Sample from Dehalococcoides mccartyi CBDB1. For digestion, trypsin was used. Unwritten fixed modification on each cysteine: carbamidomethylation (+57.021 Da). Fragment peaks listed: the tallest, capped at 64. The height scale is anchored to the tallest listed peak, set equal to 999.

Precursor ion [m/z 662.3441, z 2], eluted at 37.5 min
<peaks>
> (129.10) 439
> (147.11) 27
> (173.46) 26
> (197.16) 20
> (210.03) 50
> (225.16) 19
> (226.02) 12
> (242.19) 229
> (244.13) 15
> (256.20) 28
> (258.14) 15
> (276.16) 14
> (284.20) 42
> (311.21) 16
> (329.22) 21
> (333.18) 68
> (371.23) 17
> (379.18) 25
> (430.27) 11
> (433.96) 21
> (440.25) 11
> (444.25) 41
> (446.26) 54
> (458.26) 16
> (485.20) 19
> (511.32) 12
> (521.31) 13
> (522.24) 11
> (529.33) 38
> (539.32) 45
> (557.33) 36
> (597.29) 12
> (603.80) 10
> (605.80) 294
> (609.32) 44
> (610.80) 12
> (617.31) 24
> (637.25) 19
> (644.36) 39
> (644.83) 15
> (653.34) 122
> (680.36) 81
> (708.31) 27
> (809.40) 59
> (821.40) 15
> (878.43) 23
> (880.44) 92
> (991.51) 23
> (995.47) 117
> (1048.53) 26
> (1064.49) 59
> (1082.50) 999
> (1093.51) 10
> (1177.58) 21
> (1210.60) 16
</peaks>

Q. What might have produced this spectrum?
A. LKSDAEAYLGEK (99%)

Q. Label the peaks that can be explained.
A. 1082.50 [y10], 129.10 [y1-H2O], 605.80 [y11²⁺], 242.19 [b2], 653.34 [precursor-H2O²⁺], 995.47 [y9], 880.44 [y8], 680.36 [y6], 333.18 [y3], 1064.49 [y10-H2O], 809.40 [y7], 446.26 [y4], 609.32 [y5], 444.25 [b4], 147.11 [y1], 1048.53 [b10], 991.51 [b9], 878.43 [b8], 1177.58 [b11], 329.22 [b3], 225.16 [b2-NH3], 311.21 [b3-H2O], 1210.60 [y11], 258.14 [y2-H2O], 276.16 [y2], 597.29 [y11-NH3²⁺]